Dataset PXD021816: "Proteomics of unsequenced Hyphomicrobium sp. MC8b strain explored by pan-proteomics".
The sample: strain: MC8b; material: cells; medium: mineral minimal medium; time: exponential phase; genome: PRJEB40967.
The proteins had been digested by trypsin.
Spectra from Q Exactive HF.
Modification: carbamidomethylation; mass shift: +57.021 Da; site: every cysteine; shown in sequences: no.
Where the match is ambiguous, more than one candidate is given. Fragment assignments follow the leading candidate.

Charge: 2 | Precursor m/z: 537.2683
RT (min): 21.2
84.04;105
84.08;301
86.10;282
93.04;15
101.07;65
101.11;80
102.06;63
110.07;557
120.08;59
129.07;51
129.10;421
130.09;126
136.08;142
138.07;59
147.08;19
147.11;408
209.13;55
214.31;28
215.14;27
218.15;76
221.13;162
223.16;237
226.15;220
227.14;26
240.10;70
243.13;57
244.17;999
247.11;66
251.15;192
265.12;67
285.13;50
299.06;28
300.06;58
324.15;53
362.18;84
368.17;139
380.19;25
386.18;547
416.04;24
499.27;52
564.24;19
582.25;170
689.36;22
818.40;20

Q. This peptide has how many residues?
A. It has 9 residues.

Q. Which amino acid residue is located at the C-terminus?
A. K (lysine).

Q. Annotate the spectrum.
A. 147.11 -> y1+ | 244.17 -> y2+ | 386.18 -> b3+ | 499.27 -> b4+ | 129.10 -> y1-H2O+ | 130.09 -> y1-NH3+ | 226.15 -> y2-H2O+ | 227.14 -> y2-NH3+ | 368.17 -> b3-H2O+ | 221.13 -> a2+ | 215.14 -> IE-CO internal | 223.16 -> HI-CO internal | 243.13 -> IE internal | 251.15 -> HI internal | 285.13 -> FH internal | 362.18 -> HIE-H2O internal | 380.19 -> HIE internal | 84.04 -> E-H2O immonium | 84.08 -> K-NH3 immonium | 86.10 -> L/I immonium | 101.11 -> K immonium | 102.06 -> E immonium | 110.07 -> H immonium | 120.08 -> F immonium

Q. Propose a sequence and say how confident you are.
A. TFHIESDPK
Confidence in the match: 95%

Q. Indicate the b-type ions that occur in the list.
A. b3 and b4.